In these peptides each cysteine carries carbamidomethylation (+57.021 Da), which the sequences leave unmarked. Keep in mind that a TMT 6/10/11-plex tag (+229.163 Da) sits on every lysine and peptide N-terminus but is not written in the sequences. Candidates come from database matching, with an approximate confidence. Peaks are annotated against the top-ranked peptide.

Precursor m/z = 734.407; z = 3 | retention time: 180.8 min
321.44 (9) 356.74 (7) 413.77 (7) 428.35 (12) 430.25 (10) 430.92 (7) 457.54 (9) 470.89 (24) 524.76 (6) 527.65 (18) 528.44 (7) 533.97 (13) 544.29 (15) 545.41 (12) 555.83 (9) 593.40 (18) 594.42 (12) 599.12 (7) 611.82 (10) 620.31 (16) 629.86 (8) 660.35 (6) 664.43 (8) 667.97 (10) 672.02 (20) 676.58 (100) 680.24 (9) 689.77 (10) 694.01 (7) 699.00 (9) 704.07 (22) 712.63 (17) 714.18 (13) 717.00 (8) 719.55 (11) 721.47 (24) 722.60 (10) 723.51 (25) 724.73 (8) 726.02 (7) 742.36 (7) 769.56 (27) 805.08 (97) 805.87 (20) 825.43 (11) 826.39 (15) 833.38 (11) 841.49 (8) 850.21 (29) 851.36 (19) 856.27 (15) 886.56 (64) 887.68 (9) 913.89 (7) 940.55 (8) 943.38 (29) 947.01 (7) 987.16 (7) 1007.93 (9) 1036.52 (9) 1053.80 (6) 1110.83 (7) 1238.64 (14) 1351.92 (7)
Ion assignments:
676.58 b11 2+
805.08 b14 2+
886.56 b15 2+
850.21 y8
943.38 b16 2+
769.56 b13 2+
721.47 y7
851.36 y8 M+1
593.40 y5
712.63 b5
620.31 b10 2+
544.29 b3
1238.64 b10
825.43 b6
833.38 y8-NH3
430.25 y4 or b2
722.60 y7 M+1
1036.52 b8-NH3
555.83 b9 2+
664.43 y6
940.55 b7
1110.83 b9
1351.92 b11
356.74 b5 2+
1053.80 b8
Ranked matches:
1) SINPAIDLGQIEGAYLQGL (confidence 98%)
Molecular formula: C96[13C]4H162N23[15N]O31; Monoisotopic mass: 2200.1942 Da; Matched intensity: 57%; Backbone bonds with an ion: 13 of 18; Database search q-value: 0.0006; Organism: Paratrimastix pyriformis; Residues the ladder does not order: S1-N3, P4-A5, Q17-L19

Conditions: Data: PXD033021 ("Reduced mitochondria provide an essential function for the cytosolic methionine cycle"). The sample was taken from Paratrimastix pyriformis. Experimental condition: material: cells; tmt channels: differential centrifugation subcellular fractions (LOPIT). The protein sample was treated with trypsin for digestion. Fragmentation by CID; spectra measured on Orbitrap Fusion. Fragment tolerance: 0.5 m/z.